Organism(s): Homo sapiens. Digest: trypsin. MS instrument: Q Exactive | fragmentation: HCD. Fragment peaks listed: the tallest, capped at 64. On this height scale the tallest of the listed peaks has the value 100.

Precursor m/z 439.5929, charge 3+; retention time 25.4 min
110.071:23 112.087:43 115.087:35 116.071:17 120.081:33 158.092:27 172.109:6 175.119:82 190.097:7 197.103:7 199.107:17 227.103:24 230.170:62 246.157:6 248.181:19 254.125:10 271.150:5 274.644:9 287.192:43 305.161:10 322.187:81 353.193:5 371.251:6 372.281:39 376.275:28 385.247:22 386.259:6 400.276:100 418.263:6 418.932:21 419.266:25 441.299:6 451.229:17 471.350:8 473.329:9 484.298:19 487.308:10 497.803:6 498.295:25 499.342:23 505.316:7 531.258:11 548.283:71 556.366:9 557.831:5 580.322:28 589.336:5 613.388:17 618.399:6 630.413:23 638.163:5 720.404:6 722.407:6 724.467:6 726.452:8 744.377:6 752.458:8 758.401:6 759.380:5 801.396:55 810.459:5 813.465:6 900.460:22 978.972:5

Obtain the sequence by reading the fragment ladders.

The precursor sits at m/z 439.5929 with charge 3+, so the neutral mass is 1315.757 Da.

Stepping through the y ions from the C-terminus, beginning from water plus a proton (19.018):
y1 175.119: +156.101 = R
y2 322.187: +147.068 = F
y3 451.229: +129.042 = E
y4 548.283: +97.054 = P
Interval from the last y ion to the full peptide (MH+): 768.48 = an unassigned stretch

Reading the b ions from the N-terminus, with a proton (1.007) as the start:
b1 287.192: +286.185 = G with the terminal +229.16
b2 400.276: +113.084 = L/I
b3 499.342: +99.066 = V
b4 556.366: +57.024 = G
b5 613.388: +57.022 = G

Between the cleavages of b 613.388 and y 548.283, by the precursor mass: 156.10 = R

Matched to [+229.1629]-GLVGGRPEFR, 1315.756 Da calc. Note that the steps do not separate L from I.

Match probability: 0.99
Fragment matches: {"112.09": "immonium R-NH3", "120.08": "immonium F", "158.09": "y1-NH3", "175.12": "y1", "199.11": "int. PE-CO", "227.10": "int. PE", "230.17": "whole tag", "271.15": "int. GGR", "274.64": "y4++", "287.19": "b1", "305.16": "y2-NH3", "322.19": "y2", "372.28": "a2", "385.25": "b6++", "400.28": "b2", "451.23": "y3", "471.35": "a3", "498.30": "b8++", "499.34": "b3", "531.26": "y4-NH3", "548.28": "y4", "556.37": "b4", "613.39": "b5", "744.38": "y6-NH3", "752.46": "b6-NH3", "801.40": "y7-NH3", "900.46": "y8-NH3"}